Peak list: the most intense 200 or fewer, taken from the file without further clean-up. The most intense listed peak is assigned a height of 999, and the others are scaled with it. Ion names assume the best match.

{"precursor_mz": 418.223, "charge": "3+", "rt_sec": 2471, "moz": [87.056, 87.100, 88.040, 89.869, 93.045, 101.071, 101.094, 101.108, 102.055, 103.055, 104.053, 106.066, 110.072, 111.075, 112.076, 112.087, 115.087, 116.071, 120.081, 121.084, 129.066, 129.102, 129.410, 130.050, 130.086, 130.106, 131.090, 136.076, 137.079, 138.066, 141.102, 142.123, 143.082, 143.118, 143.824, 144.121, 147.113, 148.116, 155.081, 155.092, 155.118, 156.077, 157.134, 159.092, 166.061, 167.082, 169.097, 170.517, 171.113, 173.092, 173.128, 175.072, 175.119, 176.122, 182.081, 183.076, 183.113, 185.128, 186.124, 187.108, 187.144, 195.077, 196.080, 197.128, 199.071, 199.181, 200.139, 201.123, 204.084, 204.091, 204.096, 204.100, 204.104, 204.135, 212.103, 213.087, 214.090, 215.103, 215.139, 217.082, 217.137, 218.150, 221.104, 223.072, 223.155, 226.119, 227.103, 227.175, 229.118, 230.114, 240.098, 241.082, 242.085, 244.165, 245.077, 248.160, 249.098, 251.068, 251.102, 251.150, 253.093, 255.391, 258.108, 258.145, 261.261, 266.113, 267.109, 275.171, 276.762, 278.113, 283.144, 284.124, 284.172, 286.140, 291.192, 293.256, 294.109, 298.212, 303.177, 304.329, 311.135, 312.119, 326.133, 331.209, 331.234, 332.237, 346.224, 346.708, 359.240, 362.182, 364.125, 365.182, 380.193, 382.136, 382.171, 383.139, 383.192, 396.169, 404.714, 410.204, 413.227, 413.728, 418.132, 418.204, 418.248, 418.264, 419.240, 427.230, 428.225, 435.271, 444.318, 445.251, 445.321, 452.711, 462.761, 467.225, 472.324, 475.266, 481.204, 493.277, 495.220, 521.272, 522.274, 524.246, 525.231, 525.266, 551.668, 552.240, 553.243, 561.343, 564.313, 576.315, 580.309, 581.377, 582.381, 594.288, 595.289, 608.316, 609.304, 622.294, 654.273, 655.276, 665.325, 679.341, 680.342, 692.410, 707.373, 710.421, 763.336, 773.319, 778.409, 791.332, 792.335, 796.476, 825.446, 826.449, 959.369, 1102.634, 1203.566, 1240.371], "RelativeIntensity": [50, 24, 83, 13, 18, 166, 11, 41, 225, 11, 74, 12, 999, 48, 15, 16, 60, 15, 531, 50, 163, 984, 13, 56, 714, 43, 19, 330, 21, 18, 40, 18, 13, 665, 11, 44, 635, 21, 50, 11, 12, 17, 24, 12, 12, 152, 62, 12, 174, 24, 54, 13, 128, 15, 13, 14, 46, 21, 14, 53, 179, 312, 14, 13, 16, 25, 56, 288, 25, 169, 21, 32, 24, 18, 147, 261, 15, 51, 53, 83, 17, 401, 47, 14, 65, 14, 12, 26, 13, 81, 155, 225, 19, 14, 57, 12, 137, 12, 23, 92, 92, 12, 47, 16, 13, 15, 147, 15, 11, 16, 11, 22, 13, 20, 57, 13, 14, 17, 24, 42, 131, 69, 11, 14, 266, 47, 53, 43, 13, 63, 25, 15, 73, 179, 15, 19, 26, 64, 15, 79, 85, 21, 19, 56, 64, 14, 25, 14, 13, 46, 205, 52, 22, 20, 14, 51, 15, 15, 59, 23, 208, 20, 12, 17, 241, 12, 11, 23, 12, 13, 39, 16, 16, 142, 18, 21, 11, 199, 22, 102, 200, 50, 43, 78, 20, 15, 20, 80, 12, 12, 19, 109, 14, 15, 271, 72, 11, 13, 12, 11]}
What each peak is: 88.040 (immonium D), 101.071 (a1), 101.108 (immonium K), 102.055 (immonium E), 110.072 (immonium H), 111.075 (immonium H M+1), 129.102 (y1-H2O), 130.086 (y1-NH3), 131.090 (y1-NH3 M+1), 143.118 (AV-CO internal), 144.121 (AV-CO internal M+1), 147.113 (y1), 148.116 (y1 M+1), 157.134 (LA-CO internal), 171.113 (AV internal), 185.128 (LA internal), 187.108 (VD-CO internal), 199.181 (IL-CO internal), 200.139 (y2-H2O), 201.123 (y2-NH3), 215.103 (VD internal), 217.082 (DE-CO internal), 218.150 (y2), 223.155 (HI-CO internal), 227.175 (IL internal), 230.114 (a2), 240.098 (b2-H2O), 241.082 (b2-NH3), 242.085 (b2-NH3 M+1), 245.077 (DE internal), 249.098 (EH-H2O internal), 251.150 (HI internal), 258.108 (b2), 267.109 (EH internal), 286.140 (AVD internal), 291.192 (y5²⁺), 298.212 (ILA internal), 311.135 (b3-H2O), 312.119 (b3-NH3), 331.234 (y3), 332.237 (y3 M+1), 346.708 (y6-H2O²⁺), 362.182 (EHI-H2O internal), 364.125 (DEH-H2O internal), 380.193 (EHI internal), 382.136 (DEH internal), 383.139 (DEH internal M+1), 396.169 (b7-H2O²⁺), 404.714 (y7-NH3²⁺), 410.204 (b4-H2O), 413.227 (y7²⁺), 413.728 (y7²⁺ M+1), 435.271 (HILA internal), 444.318 (y4), 445.321 (y4 M+1), 452.711 (b8-H2O²⁺), 462.761 (y8²⁺), 481.204 (VDEH internal), 493.277 (EHIL internal), 495.220 (DEHI internal), 525.231 (b5-H2O), 581.377 (y5), 582.381 (y5 M+1), 654.273 (b6-H2O), 655.276 (b6-H2O M+1), 692.410 (y6-H2O), 710.421 (y6), 791.332 (b7-H2O), 792.335 (b7-H2O M+1), 825.446 (y7), 826.449 (y7 M+1)
Matches:
#1 QEAVDEHILAK (confidence 99%)
Elemental formula: C54H89N15O19 | Calculated mass: 1251.6459 Da | Share of listed intensity explained: 65% | Cleavages seen: 9 of 10 | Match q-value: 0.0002

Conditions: Proteolysis: trypsin. The mass spectrometer used for acquisition was Q Exactive.